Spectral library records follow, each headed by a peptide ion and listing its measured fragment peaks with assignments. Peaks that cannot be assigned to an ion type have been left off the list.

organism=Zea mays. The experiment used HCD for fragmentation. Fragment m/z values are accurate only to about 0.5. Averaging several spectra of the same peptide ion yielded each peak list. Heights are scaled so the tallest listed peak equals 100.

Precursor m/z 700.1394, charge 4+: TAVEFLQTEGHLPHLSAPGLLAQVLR
145.1	47	a2
173.2	36	b2
175.1	20	y1
288.3	12	y2
387.4	24	y3
483.9	17	y9++
515.4	51	y4
516.4	17	y4 M+1
586.4	100	y5
587.4	25	y5 M+1
736.7	12	y14++
837.6	13	b15++ or b24+++
869.7	13	y8
872.2	15	b16-H2O++
907.7	34	b17-H2O++
916.5	14	b17++
966.7	44	y9
967.7	22	y9 M+1
993.8	61	b19++
1005.4	18	y19++
1037.7	12	y10
1050.3	37	b20++
1069.4	10	y20++
1124.8	17	y11
1326.8	10	b12
1472.0	20	y14
1473.0	11	y14 M+1
Estimated confidence: near certain

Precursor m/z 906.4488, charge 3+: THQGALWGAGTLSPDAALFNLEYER
157.2	20	y1-H2O
159.2	41	Imm-W
175.2	32	y1
239.2	26	b2
355.3	34	y5++
467.3	27	y3
495.3	20	b5
596.4	35	y4
608.5	34	b6
709.6	40	y5
794.5	35	b7
823.5	62	y6
824.6	31	y6 M+1
851.5	25	b8
922.5	28	b9
970.5	100	y7
971.5	50	y7 M+1
979.6	24	b10
1062.6	30	b11-H2O
1083.6	54	y8
1084.6	42	y8 M+1
1154.6	50	y9
1155.7	23	y9 M+1
1193.7	23	b12
1225.7	36	y10
1226.6	26	y10 M+1
1280.8	23	b13
1437.8	89	y12
1438.8	79	y12 M+1
1524.9	32	y13
Estimated confidence: near certain

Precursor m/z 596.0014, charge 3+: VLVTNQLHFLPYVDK
262.2	51	y2
444.4	4	b8-H2O++
510.4	6	b5-NH3
524.3	8	y4
621.5	98	y5
622.4	24	y5 M+1
734.5	27	y6
738.2	77	y12++
787.7	100	y13++
881.6	35	y7
882.6	11	y7 M+1
1018.6	56	y8
1019.6	23	y8 M+1
Estimated confidence: near certain

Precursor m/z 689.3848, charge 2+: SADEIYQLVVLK
136.1	27	Imm-Y
147.2	45	y1
159.1	44	b2
260.2	35	y2
274.1	48	b3
359.3	40	y3
403.2	37	b4
458.4	25	y4
571.5	24	y5
699.6	25	y6
862.6	100	y7
863.7	30	y7 M+1
975.7	27	y8
Estimated confidence: near certain